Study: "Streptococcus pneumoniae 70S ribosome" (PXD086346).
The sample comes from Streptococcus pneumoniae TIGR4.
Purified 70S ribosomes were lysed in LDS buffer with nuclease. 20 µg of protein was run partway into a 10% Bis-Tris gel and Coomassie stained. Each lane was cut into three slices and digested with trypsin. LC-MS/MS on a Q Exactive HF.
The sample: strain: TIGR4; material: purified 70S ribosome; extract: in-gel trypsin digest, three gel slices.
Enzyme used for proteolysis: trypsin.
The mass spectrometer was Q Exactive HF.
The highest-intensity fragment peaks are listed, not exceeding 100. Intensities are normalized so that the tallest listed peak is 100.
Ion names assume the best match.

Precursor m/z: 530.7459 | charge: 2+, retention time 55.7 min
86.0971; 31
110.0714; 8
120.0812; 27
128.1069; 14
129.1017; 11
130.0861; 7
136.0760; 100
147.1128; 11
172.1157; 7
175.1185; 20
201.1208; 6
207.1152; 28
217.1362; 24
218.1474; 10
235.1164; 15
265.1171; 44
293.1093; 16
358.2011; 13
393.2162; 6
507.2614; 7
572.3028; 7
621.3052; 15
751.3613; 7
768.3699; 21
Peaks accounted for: {"175.1185": "y1 +R", "393.2162": "y3 +AF", "507.2614": "y4 +N", "621.3052": "y5 +N", "768.3699": "y6 +F", "293.1093": "b2 +YE", "265.1171": "a2", "120.0812": "imm F", "136.0760": "imm Y"}
Suggested sequence: YEFNNAFR (high, 99%)
Formula: C49H65N13O14; Calculated mass: 1059.4774 Da; Backbone bonds with an ion: 5 of 7; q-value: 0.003; Source protein: CTP synthase (pyrG, Q97S93); Residues: 465-472; Measured neutral mass: 1059.477 Da; Residues the ladder does not order: Y1-E2, A6-F7